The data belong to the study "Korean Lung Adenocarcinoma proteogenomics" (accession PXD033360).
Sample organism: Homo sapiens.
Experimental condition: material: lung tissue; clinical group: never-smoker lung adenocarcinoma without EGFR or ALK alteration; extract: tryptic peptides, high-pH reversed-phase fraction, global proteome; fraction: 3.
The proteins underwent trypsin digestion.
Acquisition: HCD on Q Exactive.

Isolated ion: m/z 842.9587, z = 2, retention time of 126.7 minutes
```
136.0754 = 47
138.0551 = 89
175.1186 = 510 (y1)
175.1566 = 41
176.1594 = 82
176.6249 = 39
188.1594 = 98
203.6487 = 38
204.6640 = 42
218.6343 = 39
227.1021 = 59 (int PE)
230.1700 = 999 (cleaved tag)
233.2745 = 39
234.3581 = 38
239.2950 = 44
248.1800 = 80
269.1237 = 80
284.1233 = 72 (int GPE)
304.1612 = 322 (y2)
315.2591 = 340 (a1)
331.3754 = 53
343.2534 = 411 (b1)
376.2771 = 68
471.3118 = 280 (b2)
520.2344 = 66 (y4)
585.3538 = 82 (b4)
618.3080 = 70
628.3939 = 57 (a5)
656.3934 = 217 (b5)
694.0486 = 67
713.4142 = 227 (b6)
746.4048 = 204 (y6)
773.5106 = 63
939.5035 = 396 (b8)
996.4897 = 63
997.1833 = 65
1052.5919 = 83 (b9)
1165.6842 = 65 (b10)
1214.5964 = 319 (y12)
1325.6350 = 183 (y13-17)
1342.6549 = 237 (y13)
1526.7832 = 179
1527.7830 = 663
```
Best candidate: (tmt)-LQGGAGPELISEER
Posterior probability: 99%
PTMs: a TMT 6/10/11-plex tag on the N-terminus | Elemental formula: C69[13C]4H122N19[15N]O25 | Calculated monoisotopic mass: 1683.8995 Da | Error: +2.0 ppm | Matched intensity: 71% | Source protein: Melanophilin (MLPH, Q9BV36) | Residues: 145-158 | Neutral mass: 1683.903 Da | Residues the ladder does not order: P7-E8, S11-E12